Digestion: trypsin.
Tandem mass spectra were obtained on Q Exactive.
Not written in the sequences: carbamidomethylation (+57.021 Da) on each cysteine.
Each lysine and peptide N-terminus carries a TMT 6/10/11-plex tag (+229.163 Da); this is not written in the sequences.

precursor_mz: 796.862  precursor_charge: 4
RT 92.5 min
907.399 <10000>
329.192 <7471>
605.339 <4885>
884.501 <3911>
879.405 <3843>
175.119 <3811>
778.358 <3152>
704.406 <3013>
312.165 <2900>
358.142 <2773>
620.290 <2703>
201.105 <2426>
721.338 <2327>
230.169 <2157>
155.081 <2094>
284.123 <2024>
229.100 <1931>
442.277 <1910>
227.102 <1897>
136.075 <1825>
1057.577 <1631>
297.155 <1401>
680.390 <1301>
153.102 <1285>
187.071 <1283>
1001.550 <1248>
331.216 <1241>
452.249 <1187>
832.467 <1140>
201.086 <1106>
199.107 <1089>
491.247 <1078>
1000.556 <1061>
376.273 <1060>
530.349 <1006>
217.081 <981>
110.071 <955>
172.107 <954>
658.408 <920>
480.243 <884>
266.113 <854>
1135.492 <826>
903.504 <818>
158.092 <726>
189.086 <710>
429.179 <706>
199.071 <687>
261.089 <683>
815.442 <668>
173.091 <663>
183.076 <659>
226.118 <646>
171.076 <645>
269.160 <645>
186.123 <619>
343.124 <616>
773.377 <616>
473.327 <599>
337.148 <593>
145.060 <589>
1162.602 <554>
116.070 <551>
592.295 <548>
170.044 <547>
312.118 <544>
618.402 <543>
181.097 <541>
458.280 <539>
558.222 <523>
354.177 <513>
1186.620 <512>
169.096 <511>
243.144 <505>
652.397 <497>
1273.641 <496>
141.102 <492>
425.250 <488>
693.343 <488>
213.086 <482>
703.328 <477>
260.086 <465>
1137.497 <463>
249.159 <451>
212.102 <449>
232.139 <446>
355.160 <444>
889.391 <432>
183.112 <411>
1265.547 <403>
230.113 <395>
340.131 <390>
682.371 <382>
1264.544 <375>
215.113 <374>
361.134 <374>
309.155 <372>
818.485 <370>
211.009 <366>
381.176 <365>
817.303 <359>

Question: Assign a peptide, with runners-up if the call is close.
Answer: TCETGEPMEAESGDTSSEGPAQVYLPGR (prob. 99%)

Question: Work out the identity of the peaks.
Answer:
907.399	b6+
329.192	y3+
605.339	y5+
879.405	a6+
175.119	y1+
778.358	b5+
704.406	y6+
312.165	y3-NH3+
358.142	internal EPM
620.290	b3+
201.105	internal PM-CO
721.338	b4+
230.169	intact tag
155.081	internal GP
284.123	internal GEP
229.100	internal PM
442.277	y4+
227.102	internal EP
136.075	immonium Y
1057.577	y10+
297.155	internal PAQ
187.071	internal GE
331.216	b1+
832.467	y7+
201.086	internal EA
199.107	internal EP-CO
491.247	b2+
1000.556	y9+
217.081	internal ES
266.113	internal GEP-H2O
1135.492	b8+
903.504	y8+
158.092	y1-NH3+
189.086	internal TS
429.179	internal PMEA
199.071	internal ES-H2O
261.089	internal ME
815.442	y7-NH3+
173.091	internal EA-CO
183.076	internal EA-H2O
226.118	internal GPA
171.076	internal TS-H2O
145.060	internal SG
592.295	a3+
558.222	internal PMEAE
354.177	internal GPAQ
1186.620	y11+
169.096	internal PA
1273.641	y12+
141.102	internal PA-CO
425.250	y4-NH3+
693.343	a4+
703.328	b4-H2O+
260.086	internal SGD
232.139	y2+
355.160	internal EGPA
889.391	b6-H2O+
1265.547	b9+ isotope
340.131	internal EPM-H2O
1264.544	b9+
215.113	y2-NH3+
361.134	internal SGDT

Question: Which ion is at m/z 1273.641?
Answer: Ion: y12+. m/z: 1273.641. Corresponds to the last 12 residues (SEGPAQVYLPGR), charge 1+.

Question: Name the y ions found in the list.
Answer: y1, y2, y3, y4, y5, y6, y7, y8, y9, y10, y11 and y12.

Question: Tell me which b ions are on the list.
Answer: b1, b2, b3, b4, b5, b6, b8 and b9.

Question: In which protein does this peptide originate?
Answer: Glutamate-rich WD repeat-containing protein 1 (GRWD1, Q9BQ67), residues 10 to 37.